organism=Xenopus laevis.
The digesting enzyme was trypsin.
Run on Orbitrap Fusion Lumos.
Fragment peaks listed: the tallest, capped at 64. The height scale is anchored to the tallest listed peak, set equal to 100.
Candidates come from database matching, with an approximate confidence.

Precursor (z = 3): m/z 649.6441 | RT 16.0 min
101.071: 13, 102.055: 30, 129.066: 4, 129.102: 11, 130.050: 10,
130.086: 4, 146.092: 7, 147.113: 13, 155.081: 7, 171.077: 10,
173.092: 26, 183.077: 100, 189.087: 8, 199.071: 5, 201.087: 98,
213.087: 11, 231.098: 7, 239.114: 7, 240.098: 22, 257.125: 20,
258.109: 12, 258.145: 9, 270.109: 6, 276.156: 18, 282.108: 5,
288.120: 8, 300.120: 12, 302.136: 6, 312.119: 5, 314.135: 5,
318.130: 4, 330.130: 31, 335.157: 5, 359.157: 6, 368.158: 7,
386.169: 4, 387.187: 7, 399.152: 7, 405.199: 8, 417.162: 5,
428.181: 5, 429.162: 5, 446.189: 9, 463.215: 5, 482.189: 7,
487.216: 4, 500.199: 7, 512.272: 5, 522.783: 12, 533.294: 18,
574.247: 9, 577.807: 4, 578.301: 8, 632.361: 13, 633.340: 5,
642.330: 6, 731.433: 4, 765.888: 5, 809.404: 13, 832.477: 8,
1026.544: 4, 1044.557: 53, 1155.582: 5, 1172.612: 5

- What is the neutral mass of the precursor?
  Take the m/z, subtract 1.00728, multiply what remains by 3, and you get 1945.910 Da.

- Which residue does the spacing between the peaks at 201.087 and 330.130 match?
  The interval measures 129.043 and matches glutamate (E), residue mass 129.043.

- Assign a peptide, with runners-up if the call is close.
  (ac)-SAESTEQQPDTVVKEEK (prob. 99%)

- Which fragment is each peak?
  147.113 is y1 | 276.156 is y2 | 405.199 is y3 | 533.294 is y4 | 632.361 is y5 | 731.433 is y6 | 832.477 is y7 | 1044.557 is y9 | 522.783 is y9^2 | 1172.612 is y10 | 765.888 is y13^2 | 809.404 is y14^2 | 130.050 is b1 | 201.087 is b2 | 330.130 is b3 | 417.162 is b4 | 129.102 is y1-H2O | 130.086 is y1-NH3 | 258.145 is y2-H2O | 387.187 is y3-H2O | 1026.544 is y9-H2O | 1155.582 is y10-NH3 | 577.807 is y10-H2O^2 | 578.301 is y10-NH3^2 | 642.330 is y11-NH3^2 | 183.077 is b2-H2O | 312.119 is b3-H2O | 399.152 is b4-H2O | 500.199 is b5-H2O | 102.055 is a1 | 173.092 is a2 | 302.136 is a3 | 171.077 is internal-ST-H2O | 189.087 is internal-ST | 213.087 is internal-PD | 231.098 is internal-TE | 240.098 is internal-EQ-H2O | 257.125 is internal-QQ | 258.109 is internal-EQ | 270.109 is internal-AES-H2O | 288.120 is internal-AES | 300.120 is internal-EST-H2O | 314.135 is internal-PDT | 318.130 is internal-EST | 359.157 is internal-TEQ | 368.158 is internal-EQQ-H2O | 386.169 is internal-EQQ | 446.189 is internal-STEQ | 487.216 is internal-TEQQ | 512.272 is internal-PDTVV | 101.071 is imm Q

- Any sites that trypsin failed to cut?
  Yes; the enzyme missed 1, after K14.

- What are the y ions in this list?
  y1, y2, y3, y4, y5, y6, y7, y9, y10, y13 and y14.